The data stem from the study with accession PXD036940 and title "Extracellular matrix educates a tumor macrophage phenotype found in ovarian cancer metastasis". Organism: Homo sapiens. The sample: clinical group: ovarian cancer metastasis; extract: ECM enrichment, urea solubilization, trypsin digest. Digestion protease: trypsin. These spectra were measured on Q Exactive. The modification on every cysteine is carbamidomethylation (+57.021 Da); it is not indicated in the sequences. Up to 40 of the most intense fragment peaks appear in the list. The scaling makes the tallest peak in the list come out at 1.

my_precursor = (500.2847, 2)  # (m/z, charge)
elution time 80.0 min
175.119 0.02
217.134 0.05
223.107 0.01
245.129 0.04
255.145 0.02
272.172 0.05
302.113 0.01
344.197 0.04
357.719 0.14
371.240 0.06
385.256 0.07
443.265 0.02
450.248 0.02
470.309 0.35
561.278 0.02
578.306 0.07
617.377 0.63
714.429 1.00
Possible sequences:
#1 GDLPFVVPR | 99%
Modifications: none; Theoretical neutral mass: 998.5549 Da; Backbone bonds with an ion: 6 of 8; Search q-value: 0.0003; Residues whose order the peaks leave open: G1-L3
Fragment ions: 714.429 y6 | 617.377 y5 | 470.309 y4 | 357.719 y6++ | 371.240 y3 | 217.134 int PF-CO | 272.172 y2 | 344.197 int PFV | 245.129 int PF | 255.145 y2-NH3 | 175.119 y1 | 443.265 int PFVV